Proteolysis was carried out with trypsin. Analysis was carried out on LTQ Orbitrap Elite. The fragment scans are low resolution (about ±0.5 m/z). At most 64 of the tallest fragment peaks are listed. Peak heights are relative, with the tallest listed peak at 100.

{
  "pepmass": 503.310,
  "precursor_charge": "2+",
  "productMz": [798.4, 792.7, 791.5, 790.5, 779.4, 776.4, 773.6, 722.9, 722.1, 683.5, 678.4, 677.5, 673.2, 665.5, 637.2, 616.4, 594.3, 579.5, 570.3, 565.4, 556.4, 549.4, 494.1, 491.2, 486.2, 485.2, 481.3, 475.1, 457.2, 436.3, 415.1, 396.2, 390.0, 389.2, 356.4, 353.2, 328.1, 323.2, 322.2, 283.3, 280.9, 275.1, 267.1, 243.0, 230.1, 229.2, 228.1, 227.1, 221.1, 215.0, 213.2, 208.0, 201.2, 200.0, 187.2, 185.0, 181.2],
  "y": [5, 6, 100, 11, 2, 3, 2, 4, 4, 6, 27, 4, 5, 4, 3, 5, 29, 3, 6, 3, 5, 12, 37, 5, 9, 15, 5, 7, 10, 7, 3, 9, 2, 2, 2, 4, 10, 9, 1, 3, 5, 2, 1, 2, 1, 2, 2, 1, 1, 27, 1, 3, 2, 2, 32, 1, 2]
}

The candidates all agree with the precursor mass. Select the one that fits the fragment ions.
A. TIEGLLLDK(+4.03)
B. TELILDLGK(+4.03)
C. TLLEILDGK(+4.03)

C - TLLEILDGK(+4.03). Series b and y, matched ions: 3 for A, 7 for B and 14 for C.

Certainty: 99%
Assignments:
y2	208.0
y3	323.2
y4	436.3
y5	549.4
y6	678.4
y7	791.5
y7^2+	396.2
b2	215.0
b3	328.1
b4	457.2
b5	570.3
b6	683.5
b7	798.4
b6-H2O	665.5
a2	187.2
precursor-H2O^2+	494.1